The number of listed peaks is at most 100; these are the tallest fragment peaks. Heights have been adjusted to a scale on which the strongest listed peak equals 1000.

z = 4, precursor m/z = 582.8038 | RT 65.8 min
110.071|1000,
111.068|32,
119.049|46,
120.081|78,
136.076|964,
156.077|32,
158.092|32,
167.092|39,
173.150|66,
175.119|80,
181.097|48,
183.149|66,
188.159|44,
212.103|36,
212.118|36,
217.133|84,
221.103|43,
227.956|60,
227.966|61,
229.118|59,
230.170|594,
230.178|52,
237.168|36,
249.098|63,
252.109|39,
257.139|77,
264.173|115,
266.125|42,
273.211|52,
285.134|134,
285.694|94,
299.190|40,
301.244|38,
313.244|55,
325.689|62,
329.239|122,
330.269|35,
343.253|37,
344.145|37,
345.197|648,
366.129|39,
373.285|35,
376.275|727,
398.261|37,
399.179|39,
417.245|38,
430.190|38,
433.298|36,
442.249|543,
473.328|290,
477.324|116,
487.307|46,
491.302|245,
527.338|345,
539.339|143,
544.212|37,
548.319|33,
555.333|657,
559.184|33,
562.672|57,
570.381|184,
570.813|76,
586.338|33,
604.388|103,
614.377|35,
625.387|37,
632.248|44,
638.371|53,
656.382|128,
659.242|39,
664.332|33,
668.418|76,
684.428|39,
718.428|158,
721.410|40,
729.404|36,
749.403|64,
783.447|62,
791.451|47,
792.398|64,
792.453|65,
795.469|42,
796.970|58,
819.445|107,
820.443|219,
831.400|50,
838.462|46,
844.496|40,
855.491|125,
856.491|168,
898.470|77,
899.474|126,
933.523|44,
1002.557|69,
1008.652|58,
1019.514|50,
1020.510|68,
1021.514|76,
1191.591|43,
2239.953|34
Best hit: (tmt)-DPIIDDYQHFHNLDK(tmt)
Posterior probability: 99%
Also possible: none in contention
Formula: C100[13C]8H160N24[15N]2O31; Intensity explained: 60%; Source protein: Myosin heavy chain 95F (jar, Q01989); Position in protein: 307-321; Protein's organism: Drosophila melanogaster; Order not fixed by the main ion series: Y7-H9
Marked peaks:
mz,ion
376.275,y_1+
491.302,y_2+
604.388,y_3+
718.428,y_4+
855.491,y_5+
1002.557,y_6+
345.197,b_1+
442.249,b_2+
555.333,b_3+
668.418,b_4+
783.447,b_5+
898.470,b_6+
838.462,y_5-NH3+
527.338,a_3+
229.118,int ID
252.109,int HN
257.139,int HF-CO
266.125,int QH
285.134,int HF
344.145,int IDD
399.179,int FHN
544.212,int DYQH
110.071,imm H
120.081,imm F
136.076,imm Y
230.170,tag ion

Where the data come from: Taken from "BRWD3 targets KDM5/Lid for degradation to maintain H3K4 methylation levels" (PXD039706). Taxon: Drosophila melanogaster. The proteins were cleaved with trypsin. Data were collected with HCD fragmentation on Orbitrap Fusion.